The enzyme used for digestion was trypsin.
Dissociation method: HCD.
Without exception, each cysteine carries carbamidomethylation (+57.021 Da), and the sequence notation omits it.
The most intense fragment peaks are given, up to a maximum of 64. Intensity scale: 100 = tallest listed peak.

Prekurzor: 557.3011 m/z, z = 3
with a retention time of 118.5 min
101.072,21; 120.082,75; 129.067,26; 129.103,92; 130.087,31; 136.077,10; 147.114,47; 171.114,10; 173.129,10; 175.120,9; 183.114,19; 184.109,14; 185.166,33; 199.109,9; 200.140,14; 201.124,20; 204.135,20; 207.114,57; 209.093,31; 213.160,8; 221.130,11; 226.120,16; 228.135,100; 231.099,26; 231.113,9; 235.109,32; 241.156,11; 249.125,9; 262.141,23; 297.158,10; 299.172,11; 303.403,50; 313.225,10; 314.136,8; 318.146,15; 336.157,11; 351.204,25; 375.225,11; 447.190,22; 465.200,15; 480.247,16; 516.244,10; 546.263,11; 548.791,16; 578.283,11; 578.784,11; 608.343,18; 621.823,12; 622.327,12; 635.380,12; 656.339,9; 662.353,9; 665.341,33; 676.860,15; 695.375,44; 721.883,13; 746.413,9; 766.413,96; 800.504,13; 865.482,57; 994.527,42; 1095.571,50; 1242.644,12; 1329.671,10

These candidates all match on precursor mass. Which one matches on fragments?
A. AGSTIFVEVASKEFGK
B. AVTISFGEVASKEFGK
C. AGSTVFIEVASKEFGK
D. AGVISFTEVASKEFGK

Answer: D
Matching the b and y ions to the spectrum gives 10 for A, 10 for B, 10 for C and 17 for D.

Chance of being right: 0.99
Assigned peaks: 101.072 is a2, 120.082 is immonium F, 129.067 is b2, 129.103 is y1-H2O, 130.087 is y1-NH3, 147.114 is y1, 171.114 is int. VA, 173.129 is int. IS-CO, 183.114 is int. IS-H2O, 185.166 is int. VI-CO, 200.140 is a3, 201.124 is int. IS, 204.135 is y2, 207.114 is int. SF-CO, 213.160 is int. VI, 221.130 is int. FT-CO, 228.135 is b3, 231.099 is int. TE, 231.113 is int. FT-H2O, 235.109 is int. SF, 249.125 is int. FT, 318.146 is int. SFT-H2O, 336.157 is int. SFT, 351.204 is y3, 465.200 is int. SFTE, 480.247 is y4, 608.343 is y5, 621.823 is y11^2, 622.327 is y11^2 M+1, 656.339 is y12-H2O^2, 665.341 is y12^2, 695.375 is y6, 721.883 is y13^2, 766.413 is y7, 865.482 is y8, 994.527 is y9, 1095.571 is y10, 1242.644 is y11, 1329.671 is y12